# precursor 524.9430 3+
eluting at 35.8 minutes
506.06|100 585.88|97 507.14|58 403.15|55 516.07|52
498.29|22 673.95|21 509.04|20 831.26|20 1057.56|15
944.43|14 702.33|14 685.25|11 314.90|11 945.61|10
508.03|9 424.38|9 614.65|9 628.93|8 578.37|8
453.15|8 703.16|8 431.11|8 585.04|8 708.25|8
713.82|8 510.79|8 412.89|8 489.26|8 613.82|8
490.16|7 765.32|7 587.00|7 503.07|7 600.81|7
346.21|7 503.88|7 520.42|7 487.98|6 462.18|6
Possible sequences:
- SAEEN[Deamidated]GIELIIGAAGK (prob. 0.80)
Peak labels: 346.21 y4; 403.15 y5; 498.29 y6-H2O; 516.07 y6; 520.42 b10-H2O++; 585.88 b11++; 614.65 b12++; 685.25 b14++ or b7-NH3; 702.33 b7; 703.16 b7 M+1; 713.82 b15++; 831.26 b8; 944.43 b9; 945.61 b9 M+1; 1057.56 b10

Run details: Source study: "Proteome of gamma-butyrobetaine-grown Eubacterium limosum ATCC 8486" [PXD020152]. In terms of species, the sample is from Eubacterium limosum. The sample: strain: ATCC 8486; genome: CP019962.1; material: cells; treatment: gamma-butyrobetaine as growth substrate; dose: 50 mM; medium: defined anaerobic low salt medium. Protease used: trypsin. Analysis was carried out on Orbitrap Fusion. The fragment scans are low resolution (about ±0.5 m/z).